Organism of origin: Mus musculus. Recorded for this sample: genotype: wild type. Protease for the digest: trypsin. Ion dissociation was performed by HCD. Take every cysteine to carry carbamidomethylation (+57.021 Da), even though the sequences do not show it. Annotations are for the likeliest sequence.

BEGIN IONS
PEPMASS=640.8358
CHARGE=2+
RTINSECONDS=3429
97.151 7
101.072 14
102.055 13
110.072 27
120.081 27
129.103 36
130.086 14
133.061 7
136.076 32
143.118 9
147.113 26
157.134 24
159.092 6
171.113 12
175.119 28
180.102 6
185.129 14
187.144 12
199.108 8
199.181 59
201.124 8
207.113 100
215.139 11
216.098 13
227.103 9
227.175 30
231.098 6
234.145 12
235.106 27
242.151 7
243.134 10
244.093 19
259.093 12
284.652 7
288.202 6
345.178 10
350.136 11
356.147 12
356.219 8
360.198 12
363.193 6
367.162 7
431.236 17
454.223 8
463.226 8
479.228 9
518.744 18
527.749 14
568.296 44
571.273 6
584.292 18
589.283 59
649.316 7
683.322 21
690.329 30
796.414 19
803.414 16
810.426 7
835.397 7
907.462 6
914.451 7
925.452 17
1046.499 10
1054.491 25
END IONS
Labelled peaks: immonium E (102.06), immonium H (110.07), y1 (175.12), a2 (199.18), b2 (227.18), y5^2 (284.65), b3 (356.22), y3 (360.20), y4 (431.24), y8-H2O^2 (454.22), y8^2 (463.23), y9-H2O^2 (518.74), y9^2 (527.75), y5 (568.30), y10^2 (584.29), y6 (683.32), y7 (796.41), y8 (925.45), y9 (1054.49)
Peptide candidates:
  LLEELDHAANR [99%]
Modified residues: none
Intensity explained: 36%
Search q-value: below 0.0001
Protein match: Zinc finger HIT domain-containing protein 2 (Znhit2, Q9QY66)
Location: 139-149
Species: Mus musculus
Precursor neutral mass: 1279.657 Da
Further peaks fit a co-eluting peptide: SFDQLTPEESK (2+, m/z 640.81): y1 (147.11), y2 (234.15), b2 (235.11), b3 (350.14), y5 (589.28), y6 (690.33), y7 (803.41), y9 (1046.50)